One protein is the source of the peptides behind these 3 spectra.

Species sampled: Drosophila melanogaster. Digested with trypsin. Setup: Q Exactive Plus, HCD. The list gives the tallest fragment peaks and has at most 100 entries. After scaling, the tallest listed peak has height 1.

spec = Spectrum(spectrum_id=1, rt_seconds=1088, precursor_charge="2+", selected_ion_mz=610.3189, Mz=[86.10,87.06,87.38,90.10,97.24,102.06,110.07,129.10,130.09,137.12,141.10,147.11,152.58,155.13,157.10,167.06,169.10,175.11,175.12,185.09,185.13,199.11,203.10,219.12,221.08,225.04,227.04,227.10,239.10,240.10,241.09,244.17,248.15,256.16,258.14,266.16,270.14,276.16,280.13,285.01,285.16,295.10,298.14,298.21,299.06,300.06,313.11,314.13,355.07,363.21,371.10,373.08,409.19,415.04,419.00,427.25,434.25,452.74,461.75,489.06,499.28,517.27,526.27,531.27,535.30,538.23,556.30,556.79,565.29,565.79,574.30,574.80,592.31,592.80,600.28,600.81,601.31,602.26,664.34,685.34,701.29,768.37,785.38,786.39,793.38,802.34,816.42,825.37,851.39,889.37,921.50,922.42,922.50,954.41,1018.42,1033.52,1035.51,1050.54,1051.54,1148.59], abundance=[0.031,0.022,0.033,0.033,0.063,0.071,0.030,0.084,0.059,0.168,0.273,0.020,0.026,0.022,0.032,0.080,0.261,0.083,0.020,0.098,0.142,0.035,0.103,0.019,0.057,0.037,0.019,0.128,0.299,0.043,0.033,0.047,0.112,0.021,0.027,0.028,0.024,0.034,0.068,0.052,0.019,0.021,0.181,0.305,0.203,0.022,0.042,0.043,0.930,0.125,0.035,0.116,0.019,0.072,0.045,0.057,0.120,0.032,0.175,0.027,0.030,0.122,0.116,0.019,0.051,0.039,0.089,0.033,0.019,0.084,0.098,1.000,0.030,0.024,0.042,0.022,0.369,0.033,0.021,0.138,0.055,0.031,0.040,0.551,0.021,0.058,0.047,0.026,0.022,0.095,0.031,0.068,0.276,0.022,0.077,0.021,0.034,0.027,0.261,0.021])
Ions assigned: {"86.10": "imm L/I", "102.06": "imm E", "141.10": "a2", "169.10": "b2", "185.13": "y1", "199.11": "internal-PE-CO", "227.10": "internal-PE", "248.15": "internal-EK(+8)-H2O", "266.16": "internal-EK(+8)", "270.14": "a3", "280.13": "b3-H2O", "298.14": "b3", "298.21": "y2", "363.21": "internal-PEK(+8)", "427.25": "y3", "434.25": "b4", "452.74": "y7-H2O++", "461.75": "y7++", "517.27": "y8-H2O++", "526.27": "y8++", "535.30": "b5", "556.30": "y4", "565.79": "y9-H2O++", "574.80": "y9++", "601.31": "prec-H2O++", "664.34": "b6", "685.34": "y5", "768.37": "y6-H2O", "786.39": "y6", "793.38": "b7", "922.42": "b8", "922.50": "y7", "1033.52": "y8-H2O", "1035.51": "b9", "1051.54": "y8", "1148.59": "y9"}
Top candidate: APEK(+8)TEEELR(+10)
Estimated probability: 0.99

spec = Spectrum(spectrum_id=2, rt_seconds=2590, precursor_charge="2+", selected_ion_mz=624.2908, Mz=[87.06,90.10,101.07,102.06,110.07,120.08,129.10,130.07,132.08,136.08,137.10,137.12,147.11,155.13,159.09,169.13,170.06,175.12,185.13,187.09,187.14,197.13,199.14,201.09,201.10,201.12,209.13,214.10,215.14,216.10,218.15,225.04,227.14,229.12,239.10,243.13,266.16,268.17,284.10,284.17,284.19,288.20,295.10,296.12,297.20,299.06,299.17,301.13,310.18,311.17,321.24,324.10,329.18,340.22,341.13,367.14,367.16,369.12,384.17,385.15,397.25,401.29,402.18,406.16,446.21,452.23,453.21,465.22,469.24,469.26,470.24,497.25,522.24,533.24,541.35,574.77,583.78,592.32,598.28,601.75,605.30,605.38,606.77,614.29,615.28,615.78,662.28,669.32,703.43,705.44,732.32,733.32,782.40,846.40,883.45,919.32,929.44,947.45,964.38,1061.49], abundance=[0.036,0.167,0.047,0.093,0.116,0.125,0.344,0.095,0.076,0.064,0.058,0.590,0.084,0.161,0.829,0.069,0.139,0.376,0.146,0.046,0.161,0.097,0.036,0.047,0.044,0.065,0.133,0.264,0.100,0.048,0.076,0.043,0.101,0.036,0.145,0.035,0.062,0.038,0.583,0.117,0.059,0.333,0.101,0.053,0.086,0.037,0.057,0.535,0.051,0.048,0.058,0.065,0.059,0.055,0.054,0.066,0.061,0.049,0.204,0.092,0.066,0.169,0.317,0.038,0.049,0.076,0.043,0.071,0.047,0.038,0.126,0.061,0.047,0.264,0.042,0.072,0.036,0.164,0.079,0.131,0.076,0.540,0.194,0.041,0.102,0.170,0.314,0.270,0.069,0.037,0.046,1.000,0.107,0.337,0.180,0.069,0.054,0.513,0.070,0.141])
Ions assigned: {"87.06": "imm N", "102.06": "imm E", "159.09": "imm W", "185.13": "y1", "187.14": "internal-TI-CO", "197.13": "internal-TI-H2O", "201.09": "internal-AE", "215.14": "internal-TI", "216.10": "internal-NT", "284.10": "b2-NH3", "299.17": "y2", "301.13": "b2", "311.17": "internal-NTI-H2O", "329.18": "internal-NTI", "367.16": "y6++", "384.17": "b3-H2O", "385.15": "b3-NH3", "402.18": "b3", "446.21": "y3", "465.22": "y8-H2O++", "469.24": "y4-CH4SO", "497.25": "b4-H2O", "522.24": "y9-H2O++", "533.24": "y4", "598.28": "y5-CH4SO", "615.28": "prec-H2O++", "615.78": "prec-NH3++", "662.28": "y5", "669.32": "y6-CH4SO", "733.32": "y6", "782.40": "y7-CH4SO", "846.40": "y7", "883.45": "y8-CH4SO", "929.44": "y8-H2O", "947.45": "y8", "1061.49": "y9"}
Top candidate: WNTIAESM(ox)NR(+10)
Estimated probability: 0.99

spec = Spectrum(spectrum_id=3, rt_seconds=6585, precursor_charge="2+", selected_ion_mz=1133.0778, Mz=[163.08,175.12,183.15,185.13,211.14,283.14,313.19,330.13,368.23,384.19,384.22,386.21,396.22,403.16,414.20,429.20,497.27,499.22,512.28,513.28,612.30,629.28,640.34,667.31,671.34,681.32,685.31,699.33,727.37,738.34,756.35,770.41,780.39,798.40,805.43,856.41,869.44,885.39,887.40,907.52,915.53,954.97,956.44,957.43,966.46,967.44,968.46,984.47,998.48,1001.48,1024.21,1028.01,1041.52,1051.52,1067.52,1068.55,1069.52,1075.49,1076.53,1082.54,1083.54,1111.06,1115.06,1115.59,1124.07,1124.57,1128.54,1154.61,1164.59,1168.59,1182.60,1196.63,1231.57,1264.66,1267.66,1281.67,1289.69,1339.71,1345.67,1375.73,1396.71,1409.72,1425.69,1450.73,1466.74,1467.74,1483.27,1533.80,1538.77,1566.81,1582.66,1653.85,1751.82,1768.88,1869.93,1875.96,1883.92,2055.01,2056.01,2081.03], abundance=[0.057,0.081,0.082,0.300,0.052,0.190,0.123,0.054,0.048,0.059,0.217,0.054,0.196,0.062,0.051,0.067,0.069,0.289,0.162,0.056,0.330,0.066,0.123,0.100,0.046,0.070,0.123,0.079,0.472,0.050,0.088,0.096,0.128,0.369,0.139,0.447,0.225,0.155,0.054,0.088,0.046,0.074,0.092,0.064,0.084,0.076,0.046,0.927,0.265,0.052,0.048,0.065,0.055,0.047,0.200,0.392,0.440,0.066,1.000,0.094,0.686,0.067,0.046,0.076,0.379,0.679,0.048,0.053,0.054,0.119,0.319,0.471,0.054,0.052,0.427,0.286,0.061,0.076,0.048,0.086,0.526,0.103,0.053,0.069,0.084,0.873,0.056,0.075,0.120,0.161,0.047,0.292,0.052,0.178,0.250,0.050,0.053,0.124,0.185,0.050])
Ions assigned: {"183.15": "a2", "185.13": "y1", "211.14": "b2", "283.14": "internal-PGQ", "313.19": "y2", "368.23": "a4", "384.19": "internal-PGQT", "384.22": "y3", "396.22": "b4", "497.27": "b5", "499.22": "internal-PGQTD", "512.28": "y4", "612.30": "b6", "640.34": "y5", "671.34": "a7", "681.32": "b7-H2O", "699.33": "b7", "727.37": "y6", "770.41": "a8", "780.39": "b8-H2O", "798.40": "b8", "856.41": "y7", "869.44": "b9", "966.46": "y8-H2O", "967.44": "y8-NH3", "984.47": "y8", "998.48": "b10", "1028.01": "y19++", "1041.52": "a11", "1051.52": "b11-H2O", "1067.52": "y20-H2O++", "1069.52": "b11", "1076.53": "y20++", "1083.54": "y9", "1124.07": "prec-H2O++", "1124.57": "prec-NH3++", "1154.61": "a12", "1164.59": "b12-H2O", "1182.60": "b12", "1196.63": "y10", "1267.66": "y11", "1281.67": "b13", "1396.71": "y12", "1409.72": "b14", "1467.74": "y13", "1538.77": "b15", "1566.81": "y14", "1653.85": "y15", "1768.88": "y16", "1869.93": "y17", "2055.01": "y19", "2056.01": "y19 isotope", "2081.03": "b20"}
Top candidate: IPGQTDSVAEALVQESQQAQR(+10)
Estimated probability: 0.99

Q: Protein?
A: GH07340p (Dmel\CG7556, Q9VWL4).

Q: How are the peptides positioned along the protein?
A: APEKTEEELR (265-274), WNTIAESMNR (327-336), IPGQTDSVAEALVQESQQAQR (355-375).

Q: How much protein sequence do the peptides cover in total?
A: Covered: 41 of 522 residues = 8%.